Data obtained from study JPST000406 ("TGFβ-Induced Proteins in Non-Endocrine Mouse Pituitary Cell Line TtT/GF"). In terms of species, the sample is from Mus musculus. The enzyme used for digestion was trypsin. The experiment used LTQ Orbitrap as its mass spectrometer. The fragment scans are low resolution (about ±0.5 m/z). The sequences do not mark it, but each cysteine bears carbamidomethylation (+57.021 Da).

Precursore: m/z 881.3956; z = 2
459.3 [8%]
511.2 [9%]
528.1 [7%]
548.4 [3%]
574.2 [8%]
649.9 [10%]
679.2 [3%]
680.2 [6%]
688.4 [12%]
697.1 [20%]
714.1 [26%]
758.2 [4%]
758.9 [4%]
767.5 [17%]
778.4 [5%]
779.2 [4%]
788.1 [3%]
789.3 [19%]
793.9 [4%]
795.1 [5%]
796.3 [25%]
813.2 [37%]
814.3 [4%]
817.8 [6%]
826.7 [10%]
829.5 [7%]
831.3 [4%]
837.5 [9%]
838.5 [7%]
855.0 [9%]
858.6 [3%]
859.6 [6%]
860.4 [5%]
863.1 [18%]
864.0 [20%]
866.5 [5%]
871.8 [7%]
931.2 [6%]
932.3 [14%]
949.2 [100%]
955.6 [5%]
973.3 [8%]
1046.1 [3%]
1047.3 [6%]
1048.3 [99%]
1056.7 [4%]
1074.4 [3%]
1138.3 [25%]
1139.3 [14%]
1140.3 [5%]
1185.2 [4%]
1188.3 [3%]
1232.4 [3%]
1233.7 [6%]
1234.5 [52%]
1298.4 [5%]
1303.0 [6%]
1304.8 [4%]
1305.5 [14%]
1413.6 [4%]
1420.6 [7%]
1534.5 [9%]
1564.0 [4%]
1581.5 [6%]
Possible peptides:
#1 NINDAWVCTNDMFR[Label:13C(6)] 0.99
Calculated monoisotopic mass: 1760.7706 Da
Precursor error: +3.4 ppm
Intensity explained: 64%
Backbone bonds with an ion: 11 of 13
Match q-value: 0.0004
Observed mass: 1760.777 Da
Stretches of unproven order: N1-I2, M12-F13
Peak labels:
459.3 [8%] [y3]
511.2 [9%] [b5-NH3]
528.1 [7%] [b5]
548.4 [3%] [?]
574.2 [8%] [y4]
649.9 [10%] [?]
679.2 [3%] [?]
680.2 [6%] [?]
688.4 [12%] [y5]
697.1 [20%] [b6-NH3]
714.1 [26%] [b6]
758.2 [4%] [?]
758.9 [4%] [?]
767.5 [17%] [?]
778.4 [5%] [?]
779.2 [4%] [?]
788.1 [3%] [?]
789.3 [19%] [y6]
793.9 [4%] [?]
795.1 [5%] [?]
796.3 [25%] [b7-NH3]
813.2 [37%] [b7]
814.3 [4%] [b7 isotope]
817.8 [6%] [?]
826.7 [10%] [?]
829.5 [7%] [?]
831.3 [4%] [?]
837.5 [9%] [?]
838.5 [7%] [?]
855.0 [9%] [?]
858.6 [3%] [?]
859.6 [6%] [?]
860.4 [5%] [?]
863.1 [18%] [?]
864.0 [20%] [?]
866.5 [5%] [?]
871.8 [7%] [?]
931.2 [6%] [y7-H2O]
932.3 [14%] [y7-NH3]
949.2 [100%] [y7]
955.6 [5%] [?]
973.3 [8%] [b8]
1046.1 [3%] [?]
1047.3 [6%] [?]
1048.3 [99%] [y8]
1056.7 [4%] [?]
1074.4 [3%] [b9]
1138.3 [25%] [?]
1139.3 [14%] [?]
1140.3 [5%] [?]
1185.2 [4%] [?]
1188.3 [3%] [b10]
1232.4 [3%] [?]
1233.7 [6%] [?]
1234.5 [52%] [y9]
1298.4 [5%] [?]
1303.0 [6%] [?]
1304.8 [4%] [?]
1305.5 [14%] [y10]
1413.6 [4%] [?]
1420.6 [7%] [y11]
1534.5 [9%] [y12]
1564.0 [4%] [?]
1581.5 [6%] [b13]